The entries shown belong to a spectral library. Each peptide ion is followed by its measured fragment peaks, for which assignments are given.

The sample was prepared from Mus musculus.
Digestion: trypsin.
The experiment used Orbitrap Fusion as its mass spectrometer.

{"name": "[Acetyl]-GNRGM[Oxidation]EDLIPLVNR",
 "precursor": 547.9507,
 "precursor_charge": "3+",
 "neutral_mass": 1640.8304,
 "m_z": [157.097,158.093,175.119,180.102,181.545,183.149,185.092,199.071,211.144,214.119,227.067,228.413,245.078,255.110,272.136,274.082,274.691,289.163,299.688,305.215,306.149,310.213,320.147,332.853,342.189,352.146,354.179,354.659,368.655,370.184,371.205,377.660,380.716,388.231,410.180,424.258,427.206,451.321,484.265,484.289,501.316,528.258,557.214,564.313,574.241,581.342,598.369,611.294,635.404,656.311,661.738,682.329,703.285,711.453,732.459,736.302,754.314,818.312,867.397,903.398,931.396,952.487,980.479,1016.484],
 "rel": [5.63,1.83,9.41,2.31,10.39,14.23,2.66,2.25,15.67,2.62,2.53,2.01,2.31,2.37,5.71,1.97,6.68,2.85,9.79,3.26,3.49,5.10,2.64,1.80,2.92,2.11,2.24,1.93,1.87,5.92,5.76,4.46,1.75,16.44,2.73,1.87,3.62,8.92,1.81,1.92,20.10,2.03,2.02,2.64,8.58,6.42,100.00,2.14,2.64,2.74,1.81,2.55,5.54,2.14,2.31,2.39,63.48,75.83,14.83,2.09,17.59,6.99,1.99,3.08],
 "ann": ["","y_1-NH3","y_1","","","int. IP-CO","","","int. IP","int. VN","int. ED-H2O","","int. ED","","y_2-NH3","","","y_2","y_5++","","","int. PLV","","","a_3","b_6++","","","","b_3","y_3-NH3","","","y_3","b_4-NH3","int. PLVN","b_4","","","y_4-NH3","y_4","","b_5-NH3","","b_5","y_5-NH3","y_5","","","","","","b_6","y_6","","","b_7-CH4SO","b_7","b_8-CH4SO","a_8","b_8","","b_9-CH4SO",""]}
Confidence: 0.99

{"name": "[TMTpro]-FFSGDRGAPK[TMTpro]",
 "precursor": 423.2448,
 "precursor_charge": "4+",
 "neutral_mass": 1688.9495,
 "m_z": [120.081,178.167,214.131,230.171,232.178,248.194,255.109,257.172,274.691,282.209,292.185,304.212,304.231,305.215,309.465,312.131,329.158,369.151,371.214,388.196,388.289,389.238,391.245,416.190,416.771,429.222,451.282,451.321,452.284,468.279,502.795,507.772,516.254,522.285,527.219,544.250,546.312,548.375,548.797,557.804,571.358,572.280,591.380,599.352,659.313,663.325,673.400,675.403,845.448,847.454,850.460,850.635,914.458,931.478,932.479,934.488,936.496,937.495,955.463,957.473,960.480,1079.552,1081.550,1336.410],
 "rel": [100.00,1.97,1.40,2.90,4.56,1.73,1.89,2.13,7.07,1.35,1.42,2.31,3.09,34.54,1.36,2.01,1.69,1.32,2.16,2.17,2.47,8.01,1.52,3.70,3.52,2.42,3.41,18.02,47.67,3.72,6.45,2.06,7.24,1.43,1.79,3.08,10.41,8.13,2.24,5.35,3.47,1.90,2.42,4.86,3.72,1.45,3.13,1.48,6.47,3.56,1.61,1.53,2.27,1.46,11.95,4.60,1.93,3.42,4.81,2.28,2.27,1.74,1.40,1.43],
 "ann": ["immonium F","","int. RG","","","","","","y_2++","","","","","cleaved tag","","","int. GDR","","","","","","","int. SGDR","y_5++","","","y_1","b_1","","y_7++","b_6++","","","","","y_8++","y_2","","","a_2","","","b_2","","","","","","","","","","","","","","","","","","","",""]}
Confidence: 0.99

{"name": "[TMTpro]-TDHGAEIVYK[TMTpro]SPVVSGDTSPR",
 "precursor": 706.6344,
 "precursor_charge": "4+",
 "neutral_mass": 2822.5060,
 "m_z": [110.072,111.426,113.130,113.872,114.649,114.880,115.739,122.329,124.079,138.584,149.138,149.147,149.151,149.156,149.160,149.165,149.170,149.174,149.179,149.190,149.194,149.199,149.203,149.208,149.213,149.217,149.222,149.231,149.240,154.172,175.733,255.146,272.173,286.641,316.501,329.679,349.441,358.190,360.362,366.189,393.708,426.720,458.230,460.254,500.216,514.773,517.040,521.291,604.427,818.403,848.966,933.310,1014.523,1101.548,1643.796,1899.341],
 "rel": [19.60,8.37,7.70,11.66,8.27,9.04,8.97,9.07,10.68,11.28,10.88,13.70,13.99,26.34,22.11,37.06,44.87,32.18,95.90,68.46,34.52,51.66,28.96,29.76,26.86,14.39,16.31,12.65,13.98,12.54,13.85,16.59,15.16,12.90,13.50,51.42,14.65,75.59,15.26,16.15,51.03,16.25,100.00,15.75,16.08,25.51,15.95,55.57,14.59,20.07,32.71,14.61,44.02,20.62,15.04,16.05],
 "ann": ["immonium H","","","","","","","","","","","","","","","","","","","","","","","","","","","","","","","y_2-NH3","y_2","","","b_3++","","b_4++","","","b_5++","","b_6++","y_4","","b_7++","","b_2","","y_8","y_13++","","y_10","y_11","",""]}
Confidence: 0.99

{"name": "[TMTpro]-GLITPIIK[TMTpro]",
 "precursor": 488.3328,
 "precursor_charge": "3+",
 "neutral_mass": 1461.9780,
 "m_z": [111.162,111.719,116.455,122.889,124.293,139.138,145.405,154.436,163.456,171.114,177.050,183.144,183.150,197.129,210.710,211.145,214.286,230.171,232.178,234.713,241.871,264.516,280.304,288.598,305.216,333.355,334.243,336.225,345.230,350.085,362.237,370.755,407.505,409.553,436.932,447.326,451.321,474.317,475.296,475.321,560.412,564.406,571.718,588.406,631.286,645.426,662.579,671.443,677.490,689.453,774.543,875.040,1180.211,1182.813,1272.428,1388.648],
 "rel": [2.09,2.37,2.35,2.35,2.41,2.54,2.68,2.92,2.69,2.64,3.45,3.90,50.39,4.05,3.30,15.73,3.37,9.80,4.70,3.31,3.53,3.11,3.33,3.48,7.28,3.18,3.17,13.77,4.19,3.46,34.67,6.78,3.36,3.33,4.10,21.04,83.79,6.84,5.47,100.00,11.01,71.44,3.31,52.00,3.56,13.23,3.38,36.28,10.50,32.52,12.41,3.80,3.58,3.60,3.54,3.66],
 "ann": ["","","","","","","","","","","","","int. PI-CO","","","int. PI","","","","","","","","","cleaved tag","","a_1","","","","b_1","","","","","a_2","y_1","","","b_2","a_3","y_2","","b_3","","","","b_4-H2O","y_3","b_4","y_4","","","","",""]}
Confidence: 0.99